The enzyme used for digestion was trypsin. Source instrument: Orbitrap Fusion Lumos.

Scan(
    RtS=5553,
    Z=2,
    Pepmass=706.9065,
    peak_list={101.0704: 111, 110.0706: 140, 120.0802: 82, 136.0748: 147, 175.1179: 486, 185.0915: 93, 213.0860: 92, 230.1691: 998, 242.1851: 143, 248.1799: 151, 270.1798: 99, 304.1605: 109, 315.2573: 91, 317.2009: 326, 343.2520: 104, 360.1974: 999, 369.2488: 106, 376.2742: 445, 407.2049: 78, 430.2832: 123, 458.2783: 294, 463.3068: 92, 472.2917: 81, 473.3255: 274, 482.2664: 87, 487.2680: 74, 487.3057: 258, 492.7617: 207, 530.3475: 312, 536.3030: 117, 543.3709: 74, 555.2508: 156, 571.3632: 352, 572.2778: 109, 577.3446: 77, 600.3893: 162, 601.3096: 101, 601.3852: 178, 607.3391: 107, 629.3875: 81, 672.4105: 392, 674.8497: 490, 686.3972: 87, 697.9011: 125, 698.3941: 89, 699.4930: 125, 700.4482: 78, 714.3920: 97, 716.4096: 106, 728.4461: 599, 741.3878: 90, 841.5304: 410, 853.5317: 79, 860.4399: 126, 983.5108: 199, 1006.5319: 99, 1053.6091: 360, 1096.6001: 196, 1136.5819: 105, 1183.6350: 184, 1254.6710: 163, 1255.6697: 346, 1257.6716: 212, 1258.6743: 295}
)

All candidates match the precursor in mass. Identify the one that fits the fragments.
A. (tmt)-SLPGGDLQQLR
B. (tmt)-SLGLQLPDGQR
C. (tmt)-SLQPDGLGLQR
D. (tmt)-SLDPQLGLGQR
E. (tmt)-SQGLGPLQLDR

(B)

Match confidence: 99%
Annotation: 175.12 [y(1)]; 360.20 [y(3)]; 572.28 [y(5)]; 1096.60 [y(10)]; 317.20 [b(1)]; 430.28 [b(2)]; 487.31 [b(3)]; 600.39 [b(4)]; 728.45 [b(5)]; 841.53 [b(6)]; 1053.61 [b(8)]; 555.25 [y(5)-NH3]; 700.45 [a(5)]; 697.90 [p-H2O²⁺]; 698.39 [p-NH3²⁺]; 101.07 [imm Q]; 230.17 [intact tag]